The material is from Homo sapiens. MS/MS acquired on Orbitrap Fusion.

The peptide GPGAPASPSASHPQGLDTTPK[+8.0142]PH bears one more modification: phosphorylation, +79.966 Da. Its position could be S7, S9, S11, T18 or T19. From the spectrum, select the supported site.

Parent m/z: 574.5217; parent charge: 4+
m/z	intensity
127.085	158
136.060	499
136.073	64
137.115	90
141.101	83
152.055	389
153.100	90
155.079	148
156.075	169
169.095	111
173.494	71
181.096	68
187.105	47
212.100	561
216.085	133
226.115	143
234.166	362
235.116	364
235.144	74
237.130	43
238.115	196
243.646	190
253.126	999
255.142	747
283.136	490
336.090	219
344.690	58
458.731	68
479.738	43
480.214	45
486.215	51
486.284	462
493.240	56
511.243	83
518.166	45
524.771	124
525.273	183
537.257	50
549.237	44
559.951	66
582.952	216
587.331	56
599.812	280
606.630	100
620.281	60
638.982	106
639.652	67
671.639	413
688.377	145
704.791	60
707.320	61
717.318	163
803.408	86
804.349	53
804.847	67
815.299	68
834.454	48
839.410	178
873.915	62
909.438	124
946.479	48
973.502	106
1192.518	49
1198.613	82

ion(s): y16+++ at 559.951 and y16++ at 839.410 | fits: S7 | does not fit: S9. y16+++ at 559.951 and y16++ at 839.410 will fit S7 but will not fit S11. With the modification on S7 there is a fit to y11++ at 599.812, y6 at 688.377 and y16++ at 839.410; with it on T18 there is not. S7 carries the modification: GPGAPAS[+79.9663]PSASHPQGLDTTPK[+8.0142]PH.

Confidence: 90%
Peak assignments: 127.085 a2, 141.101 AP-CO internal, 155.079 b2, 156.075 y1, 169.095 AP internal, 212.100 b3, 226.115 PQ internal, 234.166 PK[+8.0142] internal, 235.116 y2-H2O, 243.646 y4++, 253.126 y2, 255.142 a4, 283.136 b4, 336.090 PAS[+79.9663] internal, 344.690 y6++, 480.214 PSASH internal, 486.284 y4, 511.243 PQGLD internal, 559.951 y16+++, 587.331 y5, 599.812 y11++, 671.639 y19+++, 688.377 y6, 803.408 y7, 839.410 y16++, 909.438 y18-H3PO4++, 973.502 y9, 1198.613 y11